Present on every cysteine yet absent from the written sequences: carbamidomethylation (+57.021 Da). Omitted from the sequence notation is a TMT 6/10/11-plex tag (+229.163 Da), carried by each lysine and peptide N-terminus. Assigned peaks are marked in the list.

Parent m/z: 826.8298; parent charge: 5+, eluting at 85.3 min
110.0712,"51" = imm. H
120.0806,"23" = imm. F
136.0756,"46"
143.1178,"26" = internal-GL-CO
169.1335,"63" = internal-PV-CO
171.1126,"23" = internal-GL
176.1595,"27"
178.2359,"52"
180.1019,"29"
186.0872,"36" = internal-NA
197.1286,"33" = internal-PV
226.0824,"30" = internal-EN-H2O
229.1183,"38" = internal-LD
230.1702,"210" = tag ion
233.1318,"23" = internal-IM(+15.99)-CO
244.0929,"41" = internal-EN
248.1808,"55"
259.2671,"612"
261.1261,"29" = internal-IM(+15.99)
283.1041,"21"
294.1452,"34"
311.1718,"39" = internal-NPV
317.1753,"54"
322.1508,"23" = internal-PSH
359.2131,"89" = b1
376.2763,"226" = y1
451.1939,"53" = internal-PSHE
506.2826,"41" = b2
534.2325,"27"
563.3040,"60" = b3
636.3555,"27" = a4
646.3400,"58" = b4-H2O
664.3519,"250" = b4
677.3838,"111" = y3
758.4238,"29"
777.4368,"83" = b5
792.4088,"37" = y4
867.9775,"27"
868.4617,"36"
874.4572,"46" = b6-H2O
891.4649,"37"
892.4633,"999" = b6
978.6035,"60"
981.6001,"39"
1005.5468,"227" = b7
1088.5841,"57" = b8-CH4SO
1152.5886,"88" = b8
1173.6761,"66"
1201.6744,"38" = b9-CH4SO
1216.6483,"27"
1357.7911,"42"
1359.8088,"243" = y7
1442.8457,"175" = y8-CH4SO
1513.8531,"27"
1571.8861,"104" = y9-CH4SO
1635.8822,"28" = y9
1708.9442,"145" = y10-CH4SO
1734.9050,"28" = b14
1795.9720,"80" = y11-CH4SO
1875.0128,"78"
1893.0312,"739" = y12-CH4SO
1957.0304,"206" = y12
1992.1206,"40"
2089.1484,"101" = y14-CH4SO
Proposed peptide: EFGTLDIM(+15.99)INNAGLENPVPSHEM(+15.99)PLKDWDK
Posterior probability: 99%
Modifications: oxidation on M8 and oxidation on M23 | Molecular formula: C175[13C]12H292N41[15N]3O56S2 | Precursor mass error: +0.4 ppm | Matched intensity: 77% | Organism: Bacillus subtilis | Residues whose order the peaks leave open: I9-L14, E15-V18, P19-H21, E22-M23, P24-K26, W28-D29

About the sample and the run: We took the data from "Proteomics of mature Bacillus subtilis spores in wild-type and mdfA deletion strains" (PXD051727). Organism(s): Bacillus subtilis PY79. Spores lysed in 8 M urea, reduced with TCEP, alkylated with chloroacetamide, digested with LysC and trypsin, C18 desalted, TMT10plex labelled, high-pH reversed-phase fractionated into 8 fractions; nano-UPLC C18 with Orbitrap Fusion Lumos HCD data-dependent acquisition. The sample: strain: PY79; material: mature spores; extract: high pH reversed-phase peptide fraction; fraction: 5. The digest was prepared with trypsin.